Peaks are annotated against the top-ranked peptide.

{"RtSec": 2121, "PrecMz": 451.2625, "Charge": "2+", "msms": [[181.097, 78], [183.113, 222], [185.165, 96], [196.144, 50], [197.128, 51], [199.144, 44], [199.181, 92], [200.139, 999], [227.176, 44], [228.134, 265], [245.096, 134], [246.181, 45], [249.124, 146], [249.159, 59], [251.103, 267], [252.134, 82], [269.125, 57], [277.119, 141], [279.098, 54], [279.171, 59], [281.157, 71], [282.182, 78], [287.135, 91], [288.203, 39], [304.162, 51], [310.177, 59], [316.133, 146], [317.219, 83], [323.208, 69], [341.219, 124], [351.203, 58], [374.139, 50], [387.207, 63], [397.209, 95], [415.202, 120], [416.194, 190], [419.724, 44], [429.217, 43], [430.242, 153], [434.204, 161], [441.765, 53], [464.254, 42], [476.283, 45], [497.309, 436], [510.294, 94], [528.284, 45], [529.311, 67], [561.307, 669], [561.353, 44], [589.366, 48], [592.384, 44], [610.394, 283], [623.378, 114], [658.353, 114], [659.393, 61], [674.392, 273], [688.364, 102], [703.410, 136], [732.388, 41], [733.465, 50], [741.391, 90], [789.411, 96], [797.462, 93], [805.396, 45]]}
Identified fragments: y2 +VK = 246.181; y3 +A = 317.219; y4 +M(ox) = 464.254; y5 +P = 561.307; y5 2+ = 281.157; y6 +L = 674.392; b2 +NL = 228.134; b3 +L = 341.219; y5-CH4SO = 497.309; y5-CH4SO 2+ = 249.159; y6-CH4SO = 610.394; b3-H2O = 323.208; a2 = 200.139; int PM(ox)A = 316.133; int PM(ox)AV = 415.202; int LPM(ox)A = 429.217
ID: NLLPM(ox)AVK [99%]
Formula: C40H72N10O11S; Theoretical neutral mass: 900.5103 Da; Explained intensity: 47%; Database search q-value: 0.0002; Taxon: Chlorobaculum tepidum; Observed mass: 900.510 Da

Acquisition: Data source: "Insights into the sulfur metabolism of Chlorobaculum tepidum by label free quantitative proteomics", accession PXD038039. The sample derives from Chlorobaculum tepidum TLS. Conditions of this sample: material: extracellular sulfur globules; time: 20 hours post incubation. The digestion used trypsin. Fragmented using HCD.